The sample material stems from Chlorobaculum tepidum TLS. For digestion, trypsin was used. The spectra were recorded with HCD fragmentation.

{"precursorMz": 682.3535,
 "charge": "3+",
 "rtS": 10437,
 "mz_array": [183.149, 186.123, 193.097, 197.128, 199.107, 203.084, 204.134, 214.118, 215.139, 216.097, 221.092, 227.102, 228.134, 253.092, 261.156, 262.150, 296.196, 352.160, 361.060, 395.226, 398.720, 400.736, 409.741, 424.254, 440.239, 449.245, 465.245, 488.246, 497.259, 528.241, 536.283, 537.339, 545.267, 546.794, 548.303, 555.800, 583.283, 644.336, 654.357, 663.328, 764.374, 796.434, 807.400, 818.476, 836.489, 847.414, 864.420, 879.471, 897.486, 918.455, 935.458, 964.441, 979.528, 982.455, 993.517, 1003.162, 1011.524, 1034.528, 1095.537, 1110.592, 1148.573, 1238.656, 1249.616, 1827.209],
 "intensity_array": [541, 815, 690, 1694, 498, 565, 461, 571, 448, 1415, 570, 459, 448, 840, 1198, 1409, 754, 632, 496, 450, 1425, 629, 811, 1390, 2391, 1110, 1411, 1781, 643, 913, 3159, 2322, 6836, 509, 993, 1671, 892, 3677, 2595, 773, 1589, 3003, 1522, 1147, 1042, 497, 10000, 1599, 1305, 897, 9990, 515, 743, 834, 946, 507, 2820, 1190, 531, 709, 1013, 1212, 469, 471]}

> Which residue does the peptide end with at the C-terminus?
R (arginine).

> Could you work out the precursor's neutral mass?
Neutral mass = 3 × (m/z − 1.00728) = 2044.039 Da.

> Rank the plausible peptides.
HDVIAFLTNVAGYVGPESR 99%

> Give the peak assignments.
mz,ion
186.123,internal NV-CO
193.097,internal GY-CO
197.128,internal LT-H2O
199.107,internal PE-CO
214.118,internal NV
215.139,internal LT
216.097,internal TN
221.092,internal GY
227.102,internal PE
228.134,internal VAG
253.092,b2
262.150,y2
352.160,b3
398.720,b7(2+)
440.239,b8-H2O(2+)
449.245,b8(2+)
465.245,b4
488.246,y4
497.259,b9-H2O(2+)
528.241,y5-NH3
536.283,b5
545.267,y5
546.794,b10-H2O(2+)
555.800,b10(2+)
644.336,y6
796.434,b7
807.400,y7
864.420,y8
879.471,b8-H2O
897.486,b8
935.458,y9
993.517,b9-H2O
1011.524,b9
1034.528,y10
1110.592,b10
1148.573,y11
1238.656,b12
1249.616,y12